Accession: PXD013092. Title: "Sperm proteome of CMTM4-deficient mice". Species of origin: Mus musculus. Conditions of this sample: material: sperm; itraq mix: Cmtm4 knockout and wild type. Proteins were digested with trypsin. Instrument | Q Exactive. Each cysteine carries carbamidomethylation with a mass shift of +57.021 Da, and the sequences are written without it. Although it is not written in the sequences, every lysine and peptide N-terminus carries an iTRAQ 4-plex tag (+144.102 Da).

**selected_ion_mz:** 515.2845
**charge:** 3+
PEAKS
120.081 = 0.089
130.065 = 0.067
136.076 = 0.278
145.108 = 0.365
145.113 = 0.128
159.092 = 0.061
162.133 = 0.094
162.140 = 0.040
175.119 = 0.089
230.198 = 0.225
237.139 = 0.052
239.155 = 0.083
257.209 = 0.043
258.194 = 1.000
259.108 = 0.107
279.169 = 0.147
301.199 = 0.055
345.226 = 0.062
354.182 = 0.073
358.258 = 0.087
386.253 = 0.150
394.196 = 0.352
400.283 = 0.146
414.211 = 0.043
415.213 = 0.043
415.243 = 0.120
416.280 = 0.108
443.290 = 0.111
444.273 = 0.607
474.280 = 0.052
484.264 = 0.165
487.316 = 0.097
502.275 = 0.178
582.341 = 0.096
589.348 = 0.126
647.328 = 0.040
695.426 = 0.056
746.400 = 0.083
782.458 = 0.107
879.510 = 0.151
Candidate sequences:
* GVNSYPSLFIFR, probability 99%
Mods: only the fixed ones | Formula: C71[13C]3H110N17[15N]O18 | Error: +0.0 ppm | Share of listed intensity explained: 31% | Bonds covered: 8 of 11 | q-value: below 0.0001
Interpreted peaks: 120.081 = imm(F); 136.076 = imm(Y); 145.108 = tag ion; 175.119 = y1; 301.199 = b2; 415.243 = b3; 474.280 = a4; 484.264 = b4-H2O; 502.275 = b4; 582.341 = y4; 647.328 = b5-H2O; 695.426 = y5; 782.458 = y6; 879.510 = y7